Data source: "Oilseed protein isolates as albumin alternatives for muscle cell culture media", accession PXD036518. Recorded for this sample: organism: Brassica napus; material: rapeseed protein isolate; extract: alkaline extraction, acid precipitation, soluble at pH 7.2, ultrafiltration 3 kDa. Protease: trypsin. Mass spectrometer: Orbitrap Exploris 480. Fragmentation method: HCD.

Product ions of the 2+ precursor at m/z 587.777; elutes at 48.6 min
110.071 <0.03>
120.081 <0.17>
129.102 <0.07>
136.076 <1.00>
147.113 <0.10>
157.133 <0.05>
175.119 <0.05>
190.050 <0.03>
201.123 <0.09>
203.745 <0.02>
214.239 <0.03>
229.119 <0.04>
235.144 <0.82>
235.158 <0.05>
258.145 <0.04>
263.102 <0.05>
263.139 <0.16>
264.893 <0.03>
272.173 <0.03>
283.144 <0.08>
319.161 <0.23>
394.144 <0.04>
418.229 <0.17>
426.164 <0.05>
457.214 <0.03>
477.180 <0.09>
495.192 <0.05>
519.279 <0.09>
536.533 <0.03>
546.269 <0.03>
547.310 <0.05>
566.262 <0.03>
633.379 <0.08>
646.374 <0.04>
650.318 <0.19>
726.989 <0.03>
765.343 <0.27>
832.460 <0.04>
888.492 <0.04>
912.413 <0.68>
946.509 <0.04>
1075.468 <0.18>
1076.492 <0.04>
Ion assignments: {"Imm-F": 120.081, "y(1)-H2O": 129.102, "Imm-Y": 136.076, "y(1)": 147.113, "int TV": 201.123, "a(2)": 235.144, "int TVG": 258.145, "int FD": 263.102, "b(2)": 263.139, "y(3)": 319.161, "int FDM": 394.144, "y(4)": 418.229, "int YFD": 426.164, "int FDMT": 495.192, "y(5)": 519.279, "y(6)": 650.318, "y(7)": 765.343, "y(8)": 912.413, "y(9)": 1075.468}
Peptide call: VYFDMTVGDK - 0.99
Modified residues: none
Chemical formula: C53H79N11O17S
Calculated monoisotopic mass: 1173.5376 Da
Explained intensity: 81%
Bond coverage: 8 of 9
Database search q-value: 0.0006
Neutral mass: 1173.539 Da
Residues whose order the peaks leave open: G8-D9